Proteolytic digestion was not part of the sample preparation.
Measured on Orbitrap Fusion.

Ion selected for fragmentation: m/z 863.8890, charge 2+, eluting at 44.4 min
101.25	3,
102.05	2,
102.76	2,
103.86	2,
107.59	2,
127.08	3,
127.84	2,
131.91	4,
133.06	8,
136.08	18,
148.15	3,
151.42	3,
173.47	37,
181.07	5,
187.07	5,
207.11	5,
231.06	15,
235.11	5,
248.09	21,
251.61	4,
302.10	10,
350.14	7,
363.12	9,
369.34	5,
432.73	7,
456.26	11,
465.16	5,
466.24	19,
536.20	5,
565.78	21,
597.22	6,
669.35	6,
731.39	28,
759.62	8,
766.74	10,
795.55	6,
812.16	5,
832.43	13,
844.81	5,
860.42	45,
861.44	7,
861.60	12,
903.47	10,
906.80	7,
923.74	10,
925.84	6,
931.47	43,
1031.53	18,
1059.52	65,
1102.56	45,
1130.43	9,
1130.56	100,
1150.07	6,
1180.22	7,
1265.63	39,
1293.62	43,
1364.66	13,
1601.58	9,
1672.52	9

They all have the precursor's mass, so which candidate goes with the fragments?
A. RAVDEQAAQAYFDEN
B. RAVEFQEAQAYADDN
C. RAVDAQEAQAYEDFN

It's B: RAVEFQEAQAYADDN. Per candidate, the matched b and y ions number 1 for A, 14 for B and 1 for C.

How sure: very high, 99%
Fragment ions: immonium E (102.05), y1 (133.06), immonium Y (136.08), int. AD (187.07), int. AY-CO (207.11), y2-NH3 (231.06), int. AY (235.11), y2 (248.09), int. ADD (302.10), int. YAD (350.14), y3 (363.12), b4 (456.26), int. YADD (465.16), b8++ (466.24), b10++ (565.78), y5 (597.22), b6 (731.39), a7 (832.43), b7 (860.42), a8 (903.47), b8 (931.47), a9 (1031.53), b9 (1059.52), a10 (1102.56), b10 (1130.56), a11 (1265.63), b11 (1293.62), b12 (1364.66)